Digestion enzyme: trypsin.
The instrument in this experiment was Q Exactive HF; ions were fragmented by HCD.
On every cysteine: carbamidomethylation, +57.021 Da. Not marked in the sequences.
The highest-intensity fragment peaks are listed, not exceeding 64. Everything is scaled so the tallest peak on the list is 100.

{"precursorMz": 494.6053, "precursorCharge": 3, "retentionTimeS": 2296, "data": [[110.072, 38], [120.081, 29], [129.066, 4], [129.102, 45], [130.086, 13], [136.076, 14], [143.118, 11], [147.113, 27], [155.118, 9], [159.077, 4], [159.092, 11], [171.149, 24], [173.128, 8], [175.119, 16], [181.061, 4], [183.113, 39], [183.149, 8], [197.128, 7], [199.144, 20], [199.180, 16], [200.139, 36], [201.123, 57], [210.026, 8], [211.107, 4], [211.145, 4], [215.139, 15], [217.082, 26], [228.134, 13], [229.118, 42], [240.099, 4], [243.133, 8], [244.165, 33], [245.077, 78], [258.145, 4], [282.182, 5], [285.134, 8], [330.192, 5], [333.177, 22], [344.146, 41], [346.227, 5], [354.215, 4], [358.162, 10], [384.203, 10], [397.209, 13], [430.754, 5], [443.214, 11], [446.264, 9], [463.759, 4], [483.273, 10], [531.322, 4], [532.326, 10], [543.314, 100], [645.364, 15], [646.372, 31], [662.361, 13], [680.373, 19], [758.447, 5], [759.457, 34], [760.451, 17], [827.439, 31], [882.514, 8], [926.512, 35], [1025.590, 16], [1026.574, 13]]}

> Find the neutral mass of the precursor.
The expression (m/z − 1.00728) × 3 evaluates to 1480.794 Da.

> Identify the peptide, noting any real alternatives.
IDEVVVFHPLGQ[+0.9840]K [0.98]

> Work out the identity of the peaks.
{"110.072": "imm. H", "120.081": "imm. F", "129.102": "y1-18", "130.086": "y1-17", "147.113": "y1", "201.123": "a2", "211.107": "b2-18", "229.118": "b2", "258.145": "y2-18", "333.177": "y3", "344.146": "internal DEV", "358.162": "b3", "384.203": "internal VFH", "397.209": "internal PLGQ[+0.9840]", "443.214": "internal DEVV", "446.264": "y4", "463.759": "y8^2+", "483.273": "internal VVFH", "543.314": "y5", "680.373": "y6", "827.439": "y7", "926.512": "y8"}

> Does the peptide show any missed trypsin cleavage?
There are none.

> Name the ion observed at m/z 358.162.
The annotation at m/z 358.162 is b3, which stands for the first 3 residues (IDE), charge 1+.